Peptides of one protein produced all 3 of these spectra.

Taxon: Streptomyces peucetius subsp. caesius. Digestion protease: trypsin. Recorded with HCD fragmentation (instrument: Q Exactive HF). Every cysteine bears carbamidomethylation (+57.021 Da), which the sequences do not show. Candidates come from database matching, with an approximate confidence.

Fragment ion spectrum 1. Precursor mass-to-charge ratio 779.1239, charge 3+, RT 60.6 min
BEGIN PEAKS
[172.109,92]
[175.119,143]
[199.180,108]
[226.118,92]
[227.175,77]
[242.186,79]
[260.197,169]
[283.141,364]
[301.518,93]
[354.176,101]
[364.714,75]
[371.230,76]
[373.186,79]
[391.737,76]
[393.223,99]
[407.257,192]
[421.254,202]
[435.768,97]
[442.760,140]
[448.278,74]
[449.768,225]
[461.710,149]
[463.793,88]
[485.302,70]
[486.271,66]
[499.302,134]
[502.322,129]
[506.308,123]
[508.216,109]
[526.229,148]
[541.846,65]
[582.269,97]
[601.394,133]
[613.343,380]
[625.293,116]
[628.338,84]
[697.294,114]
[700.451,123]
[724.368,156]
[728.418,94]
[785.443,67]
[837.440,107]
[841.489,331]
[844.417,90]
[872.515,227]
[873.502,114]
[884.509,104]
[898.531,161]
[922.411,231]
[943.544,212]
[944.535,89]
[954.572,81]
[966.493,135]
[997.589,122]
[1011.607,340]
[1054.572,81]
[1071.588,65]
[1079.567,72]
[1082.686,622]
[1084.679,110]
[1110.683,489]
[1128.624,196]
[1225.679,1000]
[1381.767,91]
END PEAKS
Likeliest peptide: RKAPGFALLGVPGQAGDVVLELK, almost certain
Fragment ions:
260.20 → y2
502.32 → y4
601.39 → y5
700.45 → y6
872.52 → y8
943.54 → y9
1071.59 → y10
1128.62 → y11
1225.68 → y12
613.34 → y12++
1381.77 → y14
728.42 → b7
364.71 → b7++
421.25 → b8++
954.57 → b9
1011.61 → b10
506.31 → b10++
1110.68 → b11
242.19 → y2-H2O
371.23 → y3-H2O
485.30 → y4-NH3
1054.57 → y10-NH3
1082.69 → a11
199.18 → int(LL-CO)
226.12 → int(APG)
227.18 → int(LL)
283.14 → int(PGQ)
354.18 → int(PGQA)
373.19 → int(APGF)
486.27 → int(PGFAL)
526.23 → int(PGQAGD)

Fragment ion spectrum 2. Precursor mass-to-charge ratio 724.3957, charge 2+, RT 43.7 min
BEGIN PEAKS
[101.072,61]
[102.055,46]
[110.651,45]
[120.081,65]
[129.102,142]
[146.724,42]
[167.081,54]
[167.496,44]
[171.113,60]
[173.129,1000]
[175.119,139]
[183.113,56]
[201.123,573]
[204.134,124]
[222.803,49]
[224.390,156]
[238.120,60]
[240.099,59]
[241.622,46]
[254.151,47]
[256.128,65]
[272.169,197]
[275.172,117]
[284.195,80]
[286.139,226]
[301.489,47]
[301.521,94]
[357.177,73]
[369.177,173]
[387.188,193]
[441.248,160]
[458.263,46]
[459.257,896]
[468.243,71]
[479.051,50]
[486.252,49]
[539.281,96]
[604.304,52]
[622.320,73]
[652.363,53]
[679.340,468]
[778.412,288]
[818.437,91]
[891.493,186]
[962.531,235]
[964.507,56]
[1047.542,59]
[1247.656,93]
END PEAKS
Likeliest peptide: TVADVALVGYPSAGK, almost certain
Fragment ions:
204.13 → y2
275.17 → y3
459.26 → y5
622.32 → y6
679.34 → y7
778.41 → y8
891.49 → y9
962.53 → y10
1247.66 → y13
201.12 → b2
387.19 → b4
486.25 → b5
129.10 → y1-H2O
441.25 → y5-H2O
604.30 → y6-H2O
183.11 → b2-H2O
254.15 → b3-H2O
369.18 → b4-H2O
468.24 → b5-H2O
539.28 → b6-H2O
652.36 → b7-H2O
173.13 → a2
458.26 → a5
171.11 → int(VA)
238.12 → int(PSA-H2O)
256.13 → int(PSA)
284.20 → int(VAL)
286.14 → int(VAD)
357.18 → int(ADVA)

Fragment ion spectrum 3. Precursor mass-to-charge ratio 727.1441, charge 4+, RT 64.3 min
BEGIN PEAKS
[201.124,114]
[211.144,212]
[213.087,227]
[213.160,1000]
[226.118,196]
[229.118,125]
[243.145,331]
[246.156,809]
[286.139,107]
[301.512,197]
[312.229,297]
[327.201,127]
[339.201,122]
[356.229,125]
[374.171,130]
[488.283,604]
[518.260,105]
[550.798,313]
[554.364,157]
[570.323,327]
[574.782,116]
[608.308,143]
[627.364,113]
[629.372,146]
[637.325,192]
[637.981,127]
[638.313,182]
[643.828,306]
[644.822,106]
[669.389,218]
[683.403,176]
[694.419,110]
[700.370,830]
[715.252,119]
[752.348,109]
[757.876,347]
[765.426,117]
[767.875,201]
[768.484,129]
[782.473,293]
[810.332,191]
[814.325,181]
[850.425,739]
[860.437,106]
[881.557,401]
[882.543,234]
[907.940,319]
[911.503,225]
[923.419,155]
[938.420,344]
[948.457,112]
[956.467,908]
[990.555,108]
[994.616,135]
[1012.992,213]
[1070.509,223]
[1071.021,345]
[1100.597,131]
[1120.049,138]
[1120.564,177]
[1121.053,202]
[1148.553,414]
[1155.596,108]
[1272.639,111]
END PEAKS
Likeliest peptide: IVVLNKVDIPDGQDLADMIRPDLEAR, almost certain
Fragment ions:
246.16 → y2
488.28 → y4
700.37 → y6
1100.60 → y9
550.80 → y9++
608.31 → y10++
643.83 → y11++
757.88 → y13++
850.43 → y15++
907.94 → y16++
956.47 → y17++
637.98 → y17+++
1012.99 → y18++
1070.51 → y19++
1120.05 → y20++
213.16 → b2
312.23 → b3
881.56 → b8
994.62 → b9
201.12 → int(DI-CO)
211.14 → int(IP)
213.09 → int(PD)
229.12 → int(DI)
243.15 → int(NK)
327.20 → int(VLN)
356.23 → int(LNK)
638.31 → y17+++ isotope

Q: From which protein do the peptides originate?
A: GTPase Obg (obgE, A0ABY6I544).

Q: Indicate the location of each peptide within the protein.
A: RKAPGFALLGVPGQAGDVVLELK (135-157), TVADVALVGYPSAGK (158-172), IVVLNKVDIPDGQDLADMIRPDLEAR (278-303).

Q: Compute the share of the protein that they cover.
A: 64 out of 478 residues (13%).